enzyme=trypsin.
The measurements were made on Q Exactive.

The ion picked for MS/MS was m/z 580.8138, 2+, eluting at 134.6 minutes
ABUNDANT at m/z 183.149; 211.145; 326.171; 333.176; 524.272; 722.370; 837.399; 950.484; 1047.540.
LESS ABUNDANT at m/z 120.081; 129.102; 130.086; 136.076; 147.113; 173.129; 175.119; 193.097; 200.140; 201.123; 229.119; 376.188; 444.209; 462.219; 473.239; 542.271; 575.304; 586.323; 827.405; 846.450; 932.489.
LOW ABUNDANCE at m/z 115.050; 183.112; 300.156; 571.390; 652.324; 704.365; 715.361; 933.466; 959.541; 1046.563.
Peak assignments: 120.08 = immonium F, 129.10 = y(1)-H2O, 130.09 = y(1)-NH3, 147.11 = y(1), 183.15 = a(2), 201.12 = int(LD-CO), 211.15 = b(2), 229.12 = int(LD), 300.16 = int(LEG), 326.17 = int(PLD), 333.18 = y(3), 376.19 = int(LDF), 444.21 = y(4)-H2O, 462.22 = y(4), 473.24 = int(PLDF), 524.27 = y(9)^2+, 575.30 = y(5), 586.32 = b(5), 704.37 = y(6)-H2O, 722.37 = y(6), 837.40 = y(7), 933.47 = y(8)-NH3, 950.48 = y(8), 1047.54 = y(9)
Potential peptides:
#1 IPLDFLEGEK, almost certain
Modified residues: none
Calculated monoisotopic mass: 1159.6125 Da
Backbone bonds with an ion: 8 of 9
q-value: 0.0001
Order not fixed by the main ion series: G8-E9